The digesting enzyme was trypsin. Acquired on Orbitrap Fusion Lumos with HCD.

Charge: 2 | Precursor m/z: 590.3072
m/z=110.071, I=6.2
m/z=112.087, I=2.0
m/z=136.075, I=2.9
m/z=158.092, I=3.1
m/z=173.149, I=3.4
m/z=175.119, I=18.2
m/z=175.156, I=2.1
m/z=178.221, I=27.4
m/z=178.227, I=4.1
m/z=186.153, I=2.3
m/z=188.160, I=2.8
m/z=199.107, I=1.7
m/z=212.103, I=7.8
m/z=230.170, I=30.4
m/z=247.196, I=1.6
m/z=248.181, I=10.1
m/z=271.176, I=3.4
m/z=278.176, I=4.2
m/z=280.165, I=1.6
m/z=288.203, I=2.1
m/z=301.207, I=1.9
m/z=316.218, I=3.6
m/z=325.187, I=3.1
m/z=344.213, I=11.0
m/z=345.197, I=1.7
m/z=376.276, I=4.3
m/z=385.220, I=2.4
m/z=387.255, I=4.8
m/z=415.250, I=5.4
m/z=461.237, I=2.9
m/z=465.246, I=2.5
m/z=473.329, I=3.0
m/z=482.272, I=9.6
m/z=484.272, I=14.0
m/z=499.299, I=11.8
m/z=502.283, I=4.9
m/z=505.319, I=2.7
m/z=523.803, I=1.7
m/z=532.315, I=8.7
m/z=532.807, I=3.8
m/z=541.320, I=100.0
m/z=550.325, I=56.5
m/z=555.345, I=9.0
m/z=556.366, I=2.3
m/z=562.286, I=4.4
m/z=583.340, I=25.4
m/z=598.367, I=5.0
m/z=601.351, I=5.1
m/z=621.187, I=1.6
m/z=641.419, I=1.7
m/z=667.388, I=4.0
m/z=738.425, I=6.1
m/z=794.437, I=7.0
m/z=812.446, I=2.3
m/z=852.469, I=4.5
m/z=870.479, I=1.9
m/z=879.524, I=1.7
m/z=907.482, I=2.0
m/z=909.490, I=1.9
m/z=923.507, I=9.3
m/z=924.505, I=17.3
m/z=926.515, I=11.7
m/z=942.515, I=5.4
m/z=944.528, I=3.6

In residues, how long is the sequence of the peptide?
8 residues.

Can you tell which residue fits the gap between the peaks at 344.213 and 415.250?
The gap amounts to 71.037; the matching residue is alanine (A) at residue mass 71.037.

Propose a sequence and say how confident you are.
{"[TMT6plex]-NAS[Phospho]VPNLR": "secure, 99%"}

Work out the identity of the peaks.
112.087 → imm R-NH3
158.092 → y1-NH3
175.119 → y1
212.103 → int(PN)
230.170 → tag ion
271.176 → y2-NH3
288.203 → y2
316.218 → a1
325.187 → int(PNL)
344.213 → b1
385.220 → y3-NH3
387.255 → a2
415.250 → b2
482.272 → y4-NH3
484.272 → b3-H3PO4
499.299 → y4
541.320 → parent-H3PO4(2+)
583.340 → b4-H3PO4
598.367 → y5
667.388 → y6-H3PO4
738.425 → y7-H3PO4
794.437 → b6-H3PO4

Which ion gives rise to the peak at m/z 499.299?
Peak m/z 499.299 -> y4: the last 4 residues (PNLR), charge 1+.